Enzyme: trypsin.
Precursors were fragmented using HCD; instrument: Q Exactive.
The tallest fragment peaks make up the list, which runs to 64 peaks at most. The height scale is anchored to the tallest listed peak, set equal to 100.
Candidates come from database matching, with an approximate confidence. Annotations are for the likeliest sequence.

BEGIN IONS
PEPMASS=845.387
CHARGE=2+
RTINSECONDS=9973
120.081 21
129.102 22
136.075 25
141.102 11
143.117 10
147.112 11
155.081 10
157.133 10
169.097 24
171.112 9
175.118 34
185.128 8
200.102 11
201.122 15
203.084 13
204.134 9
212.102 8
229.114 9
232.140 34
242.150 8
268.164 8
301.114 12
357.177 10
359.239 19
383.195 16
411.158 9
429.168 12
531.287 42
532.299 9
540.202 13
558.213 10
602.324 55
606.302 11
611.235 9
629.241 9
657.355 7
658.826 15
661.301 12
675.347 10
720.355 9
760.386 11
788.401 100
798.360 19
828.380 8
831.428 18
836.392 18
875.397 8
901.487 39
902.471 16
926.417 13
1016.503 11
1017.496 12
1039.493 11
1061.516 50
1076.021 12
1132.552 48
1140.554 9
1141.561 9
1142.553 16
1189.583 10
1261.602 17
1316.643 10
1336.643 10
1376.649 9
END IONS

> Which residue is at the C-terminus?
Arginine (R)

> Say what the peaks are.
175.118 y1 +R, 359.239 y3 +LA, 531.287 y5 +GD, 602.324 y6 +A, 788.401 y7 +W, 901.487 y8 +I, 1061.516 y9 +C(cam), 1132.552 y10 +A, 1261.602 y11 +E, 200.102 b3 +AGA, 429.168 b6 +GGD, 558.213 b7 +E, 411.158 b6-H2O, 540.202 b7-H2O, 611.235 b8-H2O, 157.133 int. LA-CO, 185.128 int. LA, 301.114 int. AGGD, 357.177 int. AGDL

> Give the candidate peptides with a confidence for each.
AGAGGDEAC(cam)IWAGDLAR
Conf.: 0.99

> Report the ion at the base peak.
The ion y7 accounts for m/z 788.401: the last 7 residues (WAGDLAR), charge 1+.

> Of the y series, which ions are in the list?
y1, y3, y5, y6, y7, y8, y9, y10 and y11.